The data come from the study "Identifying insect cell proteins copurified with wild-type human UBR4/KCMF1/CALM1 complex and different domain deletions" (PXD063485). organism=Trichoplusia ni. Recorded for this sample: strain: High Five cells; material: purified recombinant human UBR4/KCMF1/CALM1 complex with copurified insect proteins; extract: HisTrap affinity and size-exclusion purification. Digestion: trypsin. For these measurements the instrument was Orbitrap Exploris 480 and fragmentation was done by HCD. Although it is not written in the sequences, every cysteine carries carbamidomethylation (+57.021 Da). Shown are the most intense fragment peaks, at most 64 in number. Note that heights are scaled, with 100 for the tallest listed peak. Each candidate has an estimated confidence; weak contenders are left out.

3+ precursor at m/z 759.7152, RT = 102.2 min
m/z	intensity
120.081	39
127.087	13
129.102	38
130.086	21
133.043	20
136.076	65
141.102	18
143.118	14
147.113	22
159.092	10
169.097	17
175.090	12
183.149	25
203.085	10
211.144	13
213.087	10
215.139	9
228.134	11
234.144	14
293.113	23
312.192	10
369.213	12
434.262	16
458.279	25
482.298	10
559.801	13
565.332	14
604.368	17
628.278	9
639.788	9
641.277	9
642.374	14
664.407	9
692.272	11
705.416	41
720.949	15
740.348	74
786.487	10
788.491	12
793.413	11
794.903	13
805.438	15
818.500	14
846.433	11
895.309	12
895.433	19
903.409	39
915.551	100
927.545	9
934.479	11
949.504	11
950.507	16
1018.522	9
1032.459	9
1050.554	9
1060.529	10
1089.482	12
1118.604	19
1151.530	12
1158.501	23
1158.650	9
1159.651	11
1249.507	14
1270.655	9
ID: RVS(ph)AFVYEGCLPLTGITVSK (90%)
PTMs: phosphorylation on S3
Monoisotopic mass: 2276.1276 Da
Precursor error: -1.7 ppm
Share of listed intensity explained: 65%
Bond coverage: 13 of 19
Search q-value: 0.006
Protein match: Uncharacterized protein LOC113501504 isoform X1 (LOC113501504, A0A7E5WE84)
Location: 322-341
Taxon: Trichoplusia ni
Order taken from the database: R1-F5, G15-I16, T17-V18
Fragment annotation: 120.081 (b2-NH3^2) | 129.102 (y1-H2O) | 130.086 (y1-NH3) | 133.043 (Imm-C(cam)) | 136.076 (Imm-Y) | 147.113 (y1) | 183.149 (int. LP-CO) | 203.085 (b3-H2O^2) | 211.144 (int. LP) | 215.139 (int. LT) | 234.144 (y2) | 293.113 (int. YE) | 312.192 (int. PLT) | 369.213 (int. PLTG) | 434.262 (y4) | 458.279 (y9^2) | 482.298 (int. PLTGI) | 604.368 (y6) | 641.277 (b5) | 642.374 (b6-H3PO4) | 705.416 (y7) | 740.348 (b6) | 805.438 (b7-H3PO4) | 818.500 (y8) | 903.409 (b7) | 915.551 (y9) | 934.479 (b8-H3PO4) | 1032.459 (b8) | 1089.482 (b9) | 1151.530 (b10-H3PO4) | 1249.507 (b10)